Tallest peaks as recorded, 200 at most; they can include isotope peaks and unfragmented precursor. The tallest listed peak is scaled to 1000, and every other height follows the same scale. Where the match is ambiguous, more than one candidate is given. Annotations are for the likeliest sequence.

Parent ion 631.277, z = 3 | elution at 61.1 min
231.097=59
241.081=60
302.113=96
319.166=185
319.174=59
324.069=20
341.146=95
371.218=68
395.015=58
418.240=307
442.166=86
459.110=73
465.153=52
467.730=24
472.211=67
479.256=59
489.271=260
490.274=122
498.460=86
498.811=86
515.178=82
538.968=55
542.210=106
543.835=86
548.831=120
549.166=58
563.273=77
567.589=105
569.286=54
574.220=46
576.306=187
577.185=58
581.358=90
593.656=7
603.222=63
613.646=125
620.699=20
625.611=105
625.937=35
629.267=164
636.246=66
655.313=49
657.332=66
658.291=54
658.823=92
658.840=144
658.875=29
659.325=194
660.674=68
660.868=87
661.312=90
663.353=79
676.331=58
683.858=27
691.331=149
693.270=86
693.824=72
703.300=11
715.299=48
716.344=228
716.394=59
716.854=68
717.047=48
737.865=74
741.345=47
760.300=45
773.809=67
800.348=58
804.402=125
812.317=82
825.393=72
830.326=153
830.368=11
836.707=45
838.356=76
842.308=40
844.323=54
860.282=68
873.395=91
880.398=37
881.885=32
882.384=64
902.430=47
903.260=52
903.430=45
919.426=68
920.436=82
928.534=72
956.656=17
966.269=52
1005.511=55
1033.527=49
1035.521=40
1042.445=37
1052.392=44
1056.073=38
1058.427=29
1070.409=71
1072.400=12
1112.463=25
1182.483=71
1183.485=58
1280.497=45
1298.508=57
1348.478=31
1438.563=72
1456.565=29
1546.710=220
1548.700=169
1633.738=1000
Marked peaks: a_2 (231.097); b_2-H2O (241.081); y_3 (319.174); y_4 (418.240); internal HLDL (479.256); y_5 (489.271); y_5 iso1 (490.274); y_6 (576.306); precursor-NH3 3+ (625.611); y_12 2+ (658.840); y_7 (691.331); b_12-H2O 2+ (693.270); y_13 2+ (716.344); y_8 (804.402); b_7-H2O (842.308); y_16-NH3 2+ (873.395); y_16 2+ (881.885); y_16 2+ iso1 (882.384); y_9-NH3 (902.430); y_9-NH3 iso1 (903.430); y_9 (919.426); b_9-H2O (1070.409); b_11-H2O (1298.508); b_13-H2O (1456.565); y_14 (1546.710); y_15 (1633.738)
Peptide: EESDDFHLDLDSAVGSR
Probability: 99%
Modified residues: none; Elemental formula: C78H118N22O33; Calculated mass: 1890.8232 Da; Matched intensity: 40%; Bond coverage: 12 of 16; Precursor neutral mass: 1890.809 Da; Residues the ladder does not order: F6-L8, G15-R17

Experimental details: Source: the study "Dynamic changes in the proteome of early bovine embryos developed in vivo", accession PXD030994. Sampled organism(s): Bos taurus. The study follows proteome changes across preimplantation development of bovine embryos produced in vivo in superovulated, inseminated donor cows. Pools of embryos at successive stages (8-12 cell, morula, compact morula, blastocyst in these runs) were compared by label-free spectral counting, with pairwise comparisons between consecutive stages. Digestion enzyme: trypsin. MS instrument: timsTOF Pro.